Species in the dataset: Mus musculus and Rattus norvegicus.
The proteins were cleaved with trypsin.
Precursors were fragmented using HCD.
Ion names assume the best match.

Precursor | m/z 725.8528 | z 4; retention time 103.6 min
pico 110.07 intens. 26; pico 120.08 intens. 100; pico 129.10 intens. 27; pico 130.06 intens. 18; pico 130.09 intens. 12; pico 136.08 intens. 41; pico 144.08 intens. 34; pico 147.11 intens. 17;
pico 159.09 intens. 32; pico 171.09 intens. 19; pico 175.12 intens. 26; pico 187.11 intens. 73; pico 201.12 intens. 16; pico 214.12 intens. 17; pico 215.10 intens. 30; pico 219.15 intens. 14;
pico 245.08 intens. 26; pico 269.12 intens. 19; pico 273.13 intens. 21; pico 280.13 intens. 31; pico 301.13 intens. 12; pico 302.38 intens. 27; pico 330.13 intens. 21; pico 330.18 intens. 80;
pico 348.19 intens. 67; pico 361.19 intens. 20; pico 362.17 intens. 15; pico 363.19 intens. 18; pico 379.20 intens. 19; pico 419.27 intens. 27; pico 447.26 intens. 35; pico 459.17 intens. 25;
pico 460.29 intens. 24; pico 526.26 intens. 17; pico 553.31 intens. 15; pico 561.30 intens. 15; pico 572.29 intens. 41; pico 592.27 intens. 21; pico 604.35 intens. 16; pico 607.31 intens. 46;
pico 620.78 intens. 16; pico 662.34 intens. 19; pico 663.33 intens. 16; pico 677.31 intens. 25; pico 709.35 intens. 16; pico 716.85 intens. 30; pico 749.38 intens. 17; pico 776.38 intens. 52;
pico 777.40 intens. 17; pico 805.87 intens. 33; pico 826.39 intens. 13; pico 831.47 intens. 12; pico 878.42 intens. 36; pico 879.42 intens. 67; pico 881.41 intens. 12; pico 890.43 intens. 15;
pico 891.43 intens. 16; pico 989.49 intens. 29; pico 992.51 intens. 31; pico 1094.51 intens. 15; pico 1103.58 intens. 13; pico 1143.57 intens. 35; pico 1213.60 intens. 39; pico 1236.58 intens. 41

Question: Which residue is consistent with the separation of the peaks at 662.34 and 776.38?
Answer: Gap 114.04: asparagine (N), residue mass 114.04.

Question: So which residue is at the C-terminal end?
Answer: Arginine, symbol R.

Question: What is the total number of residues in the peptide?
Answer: 25 residues.

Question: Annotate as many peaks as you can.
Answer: immonium H = 110.07 | immonium F = 120.08 | immonium Y = 136.08 | immonium W = 159.09 | y1 = 175.12 | internal PGN = 269.12 | a2 = 273.13 | b2 = 301.13 | y4 = 460.29 | y11(2+) = 572.29 | b10(2+) = 620.78 | y6 = 662.34 | b11(2+) = 677.31 | y7 = 776.38 | y7 isotope = 777.40 | b13(2+) = 805.87 | b6 = 826.39 | b14(2+) = 879.42 | y9 = 989.49 | y11 = 1143.57 | y22(2+) = 1236.58

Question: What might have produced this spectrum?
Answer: NWKPYHQDGNIWAFPGNVNSDSVVR - secure, 99%

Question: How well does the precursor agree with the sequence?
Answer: That is an error of +1.1 ppm, since the calculated m/z is 725.8520.

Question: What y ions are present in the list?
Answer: y1, y4, y6, y7, y9, y11 and y22.

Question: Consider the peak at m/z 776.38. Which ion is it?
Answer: Ion: y7. m/z: 776.38. Corresponds to the last 7 residues (NSDSVVR), charge 1+.

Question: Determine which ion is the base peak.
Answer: m/z 120.08: immonium F, the immonium ion of phenylalanine.